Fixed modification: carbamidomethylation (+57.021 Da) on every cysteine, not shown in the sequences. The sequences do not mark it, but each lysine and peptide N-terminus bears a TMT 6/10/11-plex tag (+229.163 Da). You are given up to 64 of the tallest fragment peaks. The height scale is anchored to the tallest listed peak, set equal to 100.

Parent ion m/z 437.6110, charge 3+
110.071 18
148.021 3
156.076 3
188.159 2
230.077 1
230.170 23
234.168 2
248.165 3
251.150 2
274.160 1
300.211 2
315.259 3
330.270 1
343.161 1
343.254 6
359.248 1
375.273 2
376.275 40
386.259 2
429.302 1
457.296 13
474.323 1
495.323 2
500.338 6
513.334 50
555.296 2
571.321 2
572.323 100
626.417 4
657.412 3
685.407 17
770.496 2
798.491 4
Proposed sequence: LNDLLHK [very high, 99%]
Mods: only the fixed ones
Molecular formula: C54[13C]8H105N13[15N]2O15
Calculated monoisotopic mass: 1309.8124 Da
Precursor mass error: -0.9 ppm
Explained intensity: 91%
Bond coverage: 6 of 6
From protein: Tudor domain-containing protein 7 (Tdrd7, Q8K1H1)
Location: 667-673
Precursor neutral mass: 1309.811 Da
Fragment matches: 110.071 = imm(H) | 230.077 = internal ND | 230.170 = whole tag | 251.150 = internal LH | 315.259 = a1 | 343.161 = internal NDL | 343.254 = b1 | 359.248 = y1-NH3 | 376.275 = y1 | 429.302 = a2 | 457.296 = b2 | 495.323 = y2-H2O | 513.334 = y2 | 555.296 = b3-NH3 | 572.323 = b3 | 626.417 = y3 | 657.412 = a4 | 685.407 = b4 | 770.496 = a5 | 798.491 = b5

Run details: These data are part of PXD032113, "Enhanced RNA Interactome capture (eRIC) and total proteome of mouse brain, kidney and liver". Source species: Mus musculus. Sample details: strain: C57BL/6J; genotype: wild type. Protease: trypsin. Which instrument? Orbitrap Fusion Lumos.